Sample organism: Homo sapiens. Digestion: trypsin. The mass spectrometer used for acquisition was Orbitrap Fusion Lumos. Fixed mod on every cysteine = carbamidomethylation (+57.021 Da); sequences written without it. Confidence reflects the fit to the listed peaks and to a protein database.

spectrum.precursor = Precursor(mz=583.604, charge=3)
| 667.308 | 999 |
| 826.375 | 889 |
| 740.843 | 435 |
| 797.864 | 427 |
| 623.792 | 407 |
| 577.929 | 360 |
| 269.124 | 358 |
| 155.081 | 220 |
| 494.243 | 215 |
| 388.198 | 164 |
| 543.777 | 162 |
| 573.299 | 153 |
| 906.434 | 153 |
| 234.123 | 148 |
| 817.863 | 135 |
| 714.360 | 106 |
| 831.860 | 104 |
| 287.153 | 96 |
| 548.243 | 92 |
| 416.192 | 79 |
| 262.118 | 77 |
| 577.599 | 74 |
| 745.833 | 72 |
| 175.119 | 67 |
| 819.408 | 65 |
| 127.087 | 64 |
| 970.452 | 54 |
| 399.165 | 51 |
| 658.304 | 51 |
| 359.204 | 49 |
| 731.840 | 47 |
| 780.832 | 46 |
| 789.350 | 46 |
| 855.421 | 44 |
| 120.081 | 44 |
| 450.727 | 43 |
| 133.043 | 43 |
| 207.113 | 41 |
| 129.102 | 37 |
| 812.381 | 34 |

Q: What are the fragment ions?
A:
m/z 175.12: y1 +R
m/z 359.20: y3 +PS
m/z 450.73: y8^2+
m/z 494.24: y9^2+ +S
m/z 543.78: y10^2+ +V
m/z 623.79: y11^2+ +C
m/z 667.31: y12^2+ +S
m/z 740.84: y13^2+ +F
m/z 797.86: y14^2+ +N
m/z 826.38: y15^2+ +G
m/z 155.08: b2 +PG
m/z 269.12: b3 +N
m/z 416.19: b4 +F
m/z 812.38: y7-NH3
m/z 970.45: y9-NH3
m/z 658.30: y12-H2O^2+
m/z 731.84: y13-H2O^2+
m/z 789.35: y14-NH3^2+
m/z 817.86: y15-NH3^2+
m/z 399.17: b4-NH3
m/z 127.09: a2
m/z 388.20: a4
m/z 577.60: prec-H2O^3+
m/z 577.93: prec-NH3^3+
m/z 234.12: internal NF-CO
m/z 262.12: internal NF
m/z 120.08: Imm-F
m/z 133.04: Imm-C(cam)

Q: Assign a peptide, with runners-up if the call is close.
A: PGNFSCVSACGPRPSR
Probability correct: 99%
Close rivals: n/a

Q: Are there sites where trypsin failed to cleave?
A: No missed cleavages.

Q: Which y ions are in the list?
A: y1, y3, y8, y9, y10, y11, y12, y13, y14 and y15.